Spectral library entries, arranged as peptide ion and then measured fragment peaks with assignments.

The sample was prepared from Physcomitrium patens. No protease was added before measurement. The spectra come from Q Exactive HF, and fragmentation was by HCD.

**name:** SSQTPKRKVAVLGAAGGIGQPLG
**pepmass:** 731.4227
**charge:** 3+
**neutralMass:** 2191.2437
#MZ  Relative intensity  Annotation
161.081  12
162.076  11
178.195  18
178.205  33
183.149  119  internal-PL-CO
186.087  18  internal-GQ
189.123  31  y2
204.087  17
211.144  135  internal-PL
227.103  11
238.119  12
284.186  14
285.190  16
286.176  492  y3
390.727  11
404.178  11  b4
463.204  15
536.977  21
565.340  12
593.682  17
599.354  23
630.361  12
636.366  32
636.700  42
648.394  13  b12²⁺
668.716  23
670.251  50
689.927  34
691.031  13
691.105  11
712.422  33  b14²⁺
747.941  60  b15²⁺
752.457  16
776.451  19  b16²⁺
776.953  20  b16²⁺ 13C
802.981  18
804.962  279  b17²⁺
832.302  30
833.308  34
833.472  10
847.506  38
861.503  223  b18²⁺
890.014  130  b19²⁺
897.503  13
898.526  111
932.533  10
940.045  54
945.037  54  b20-H2O²⁺
954.043  999  b20²⁺
954.135  11
964.352  13
1008.338  13
1009.341  24
1141.381  20
1182.694  23  b11
1295.771  29  b12
P(correct): 99%